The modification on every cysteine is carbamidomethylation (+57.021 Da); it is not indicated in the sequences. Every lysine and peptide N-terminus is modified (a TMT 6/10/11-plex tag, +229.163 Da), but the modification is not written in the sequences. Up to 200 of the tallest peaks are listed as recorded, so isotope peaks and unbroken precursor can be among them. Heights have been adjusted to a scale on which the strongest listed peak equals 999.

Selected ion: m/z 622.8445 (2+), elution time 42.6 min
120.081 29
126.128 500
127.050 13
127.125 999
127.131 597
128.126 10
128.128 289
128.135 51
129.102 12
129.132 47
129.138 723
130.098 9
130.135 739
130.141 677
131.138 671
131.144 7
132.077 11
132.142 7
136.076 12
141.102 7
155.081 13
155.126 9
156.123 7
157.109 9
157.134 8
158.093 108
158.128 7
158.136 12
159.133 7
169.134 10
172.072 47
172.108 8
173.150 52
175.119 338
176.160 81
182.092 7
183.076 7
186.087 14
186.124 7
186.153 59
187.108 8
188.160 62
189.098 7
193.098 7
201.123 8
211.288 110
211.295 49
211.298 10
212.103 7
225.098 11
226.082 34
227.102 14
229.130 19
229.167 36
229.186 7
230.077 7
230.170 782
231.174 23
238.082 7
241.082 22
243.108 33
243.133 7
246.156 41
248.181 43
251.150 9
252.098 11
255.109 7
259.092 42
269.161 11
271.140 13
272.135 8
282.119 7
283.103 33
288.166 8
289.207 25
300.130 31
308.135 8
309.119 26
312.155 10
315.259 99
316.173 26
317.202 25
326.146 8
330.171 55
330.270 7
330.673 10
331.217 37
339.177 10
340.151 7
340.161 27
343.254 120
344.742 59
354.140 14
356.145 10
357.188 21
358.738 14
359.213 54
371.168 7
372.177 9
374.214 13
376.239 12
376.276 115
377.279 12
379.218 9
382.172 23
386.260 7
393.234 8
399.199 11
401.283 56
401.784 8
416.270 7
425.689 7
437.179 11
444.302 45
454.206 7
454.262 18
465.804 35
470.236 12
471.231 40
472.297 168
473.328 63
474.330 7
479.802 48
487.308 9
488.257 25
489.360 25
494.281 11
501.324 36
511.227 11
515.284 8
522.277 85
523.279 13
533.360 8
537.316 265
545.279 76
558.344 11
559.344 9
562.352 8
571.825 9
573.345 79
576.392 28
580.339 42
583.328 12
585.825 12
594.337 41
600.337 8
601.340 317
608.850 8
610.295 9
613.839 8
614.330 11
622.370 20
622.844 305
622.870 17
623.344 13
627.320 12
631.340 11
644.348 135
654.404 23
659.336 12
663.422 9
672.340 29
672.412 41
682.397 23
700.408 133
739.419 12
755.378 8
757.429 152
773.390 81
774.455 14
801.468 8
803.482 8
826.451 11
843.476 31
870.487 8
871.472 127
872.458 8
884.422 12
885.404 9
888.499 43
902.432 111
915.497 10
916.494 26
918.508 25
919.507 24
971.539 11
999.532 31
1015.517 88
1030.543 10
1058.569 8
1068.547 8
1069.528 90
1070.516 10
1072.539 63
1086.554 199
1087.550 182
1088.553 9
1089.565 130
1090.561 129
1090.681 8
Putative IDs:
1. LEEVGNQAR, probability 99%
Molecular formula: C49[13C]4H90N15[15N]O18 | Calculated mass: 1243.6724 Da | Explained intensity: 70% | Protein match: Apolipoprotein E (Apoe, P08226) | Taxon: Mus musculus | Precursor neutral mass: 1243.674 Da
Peak identities:
ion	m/z
y1	175.119
y2	246.156
y3	374.214
y4	488.257
y5	545.279
y6	644.348
y7	773.390
y8	902.432
b1	343.254
b2	472.297
b3	601.340
b4	700.408
b5	757.429
b6	871.472
b7	999.532
y1-18	157.109
y1-17	158.093
y2-17	229.130
y3-17	357.188
y4-17	471.231
y6-17	627.320
y7-18	755.378
y8-18	884.422
y8-17	885.404
b3-18	583.328
b4-18	682.397
b5-18	739.419
a1	315.259
a2	444.302
a3	573.345
a4	672.412
a6	843.476
a7	971.539
precursor-18^2+	613.839
precursor-17^2+	614.330
precursor^2+	622.844
internal VGN	271.140
internal GNQ	300.130
internal GNQA	371.168
internal VGNQ	399.199
intact tag	230.170
tag reporter	126.128
tag reporter	127.125
tag reporter	127.131
tag reporter	128.126
tag reporter	128.128
tag reporter	128.135
tag reporter	129.132
tag reporter	129.138
tag reporter	130.135
tag reporter	130.141
tag reporter	131.138
tag reporter	131.144
tag reporter isotope	132.142
intact tag isotope	231.174
precursor^2+ isotope	623.344

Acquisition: Origin (species): Mus musculus. Recorded for this sample: material: liver. Protein cleavage by trypsin. Recorded on Q Exactive HF.